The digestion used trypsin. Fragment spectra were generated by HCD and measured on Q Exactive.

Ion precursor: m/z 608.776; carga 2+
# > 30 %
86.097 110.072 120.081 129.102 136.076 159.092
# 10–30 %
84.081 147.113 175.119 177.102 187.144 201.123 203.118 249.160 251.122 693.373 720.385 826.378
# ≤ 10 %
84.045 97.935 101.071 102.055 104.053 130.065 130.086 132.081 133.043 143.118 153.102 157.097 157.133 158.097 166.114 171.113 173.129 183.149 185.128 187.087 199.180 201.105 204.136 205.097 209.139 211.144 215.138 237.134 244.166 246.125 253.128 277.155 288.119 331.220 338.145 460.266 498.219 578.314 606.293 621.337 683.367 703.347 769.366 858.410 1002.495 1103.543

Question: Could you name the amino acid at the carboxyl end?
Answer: Lysine (K).

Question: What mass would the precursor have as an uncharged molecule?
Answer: The calculation (m/z − 1.00728) × 2 returns 1215.537 Da.

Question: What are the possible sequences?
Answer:
1. GFWGYEC(+57.02)IGK, high, 99%

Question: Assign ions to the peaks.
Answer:
147.113	y1
204.136	y2
606.293	y5
769.366	y6
826.378	y7
205.097	b2
129.102	y1-H2O
130.086	y1-NH3
498.219	y8-NH3^2
187.087	b2-H2O
177.102	a2
143.118	IG-CO internal
171.113	IG internal
84.045	imm(E-H2O)
84.081	imm(K-NH3)
86.097	imm(L/I)
102.055	imm(E)
120.081	imm(F)
133.043	imm(C(cam))
136.076	imm(Y)
159.092	imm(W)